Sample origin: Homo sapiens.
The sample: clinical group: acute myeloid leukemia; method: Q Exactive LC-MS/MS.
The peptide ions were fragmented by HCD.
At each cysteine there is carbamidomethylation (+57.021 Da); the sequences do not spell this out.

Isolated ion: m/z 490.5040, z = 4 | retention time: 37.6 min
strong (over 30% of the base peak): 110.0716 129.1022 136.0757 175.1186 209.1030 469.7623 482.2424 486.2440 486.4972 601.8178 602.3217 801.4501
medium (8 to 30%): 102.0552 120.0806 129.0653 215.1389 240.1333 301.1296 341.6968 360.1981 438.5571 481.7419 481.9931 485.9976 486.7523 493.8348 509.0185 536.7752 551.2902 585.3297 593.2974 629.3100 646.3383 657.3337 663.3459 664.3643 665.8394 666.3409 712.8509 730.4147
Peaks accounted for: 175.1186 y1 +R; 360.1981 y3 +NA; 602.3217 y5 +LE; 730.4147 y6 +K; 801.4501 y7 +A; 469.7623 y8 2+ +H; 551.2902 y9 2+ +Y; 601.8178 y10 2+ +T; 665.8394 y11 2+ +Q; 629.3100 b5; 593.2974 y10-NH3 2+; 657.3337 y11-NH3 2+; 240.1333 b2-H2O; 485.9976 p-H2O 4+; 486.2440 p-NH3 4+; 209.1030 internal HA; 301.1296 internal YH; 102.0552 immonium E; 110.0716 immonium H; 136.0757 immonium Y; 486.4972 p-NH3 4+ isotope; 486.7523 p-NH3 4+ 2nd isotope; 666.3409 y11 2+ isotope
Top hit: KEELEQTYHAKLENAR
Probability: 99%
Molecular formula: C84H135N25O29
Calculated mass: 1957.9858 Da
Precursor error: +0.6 ppm
Share of listed intensity explained: 65%
Bond coverage: 9 of 15
Taxon: Homo sapiens
Observed mass: 1957.987 Da
Order not shown by the fragments: K1-E5, L12-E13, N14-A15